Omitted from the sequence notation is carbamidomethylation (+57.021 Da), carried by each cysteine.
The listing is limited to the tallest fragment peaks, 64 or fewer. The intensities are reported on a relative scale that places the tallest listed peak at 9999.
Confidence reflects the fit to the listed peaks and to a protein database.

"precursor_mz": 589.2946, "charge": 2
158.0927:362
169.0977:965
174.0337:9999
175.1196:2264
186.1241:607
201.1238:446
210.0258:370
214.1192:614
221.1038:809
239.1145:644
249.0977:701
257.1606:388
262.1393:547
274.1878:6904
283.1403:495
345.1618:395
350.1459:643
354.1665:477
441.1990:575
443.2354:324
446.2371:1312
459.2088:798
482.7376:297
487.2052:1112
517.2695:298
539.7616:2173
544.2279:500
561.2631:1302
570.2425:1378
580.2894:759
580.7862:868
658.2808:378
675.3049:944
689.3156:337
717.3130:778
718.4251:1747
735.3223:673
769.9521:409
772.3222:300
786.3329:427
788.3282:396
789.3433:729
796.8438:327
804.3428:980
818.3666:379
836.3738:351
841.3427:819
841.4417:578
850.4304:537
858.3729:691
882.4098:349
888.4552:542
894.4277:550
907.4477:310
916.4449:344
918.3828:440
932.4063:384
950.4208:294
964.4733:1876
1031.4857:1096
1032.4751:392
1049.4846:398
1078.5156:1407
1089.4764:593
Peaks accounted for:
- y2+ +DK, 262.14
- y8+, 850.43
- y9+ +G, 907.45
- y10+ +G, 964.47
- y10++, 482.74
- y11+ +N, 1078.52
- y11++, 539.76
- b2+ +VN, 214.12
- b10+, 916.44
- b11+ +D, 1031.49
- b9-NH3+, 786.33
- a2+, 186.12
- a10+, 888.46
- prec-H2O++, 580.29
- prec-NH3++, 580.79
First choice: VNGGPLGEGLDK with a sodium ion in place of a proton (+21.982 Da) (unlocalised) 0.90
Measured neutral mass: 1176.575 Da

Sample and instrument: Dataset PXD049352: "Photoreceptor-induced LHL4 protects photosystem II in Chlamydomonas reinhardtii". This one is from Chlamydomonas reinhardtii. Mildly lysed cells crosslinked with DMTMM, thylakoids purified and separated by BN-PAGE; LHL4 bands excised, re-crosslinked, in-gel digested; 180 min LC gradient, Orbitrap Exploris 480, stepped HCD, charge 3-8. Proteins were digested with trypsin. Instrument for these spectra: Orbitrap Exploris 480.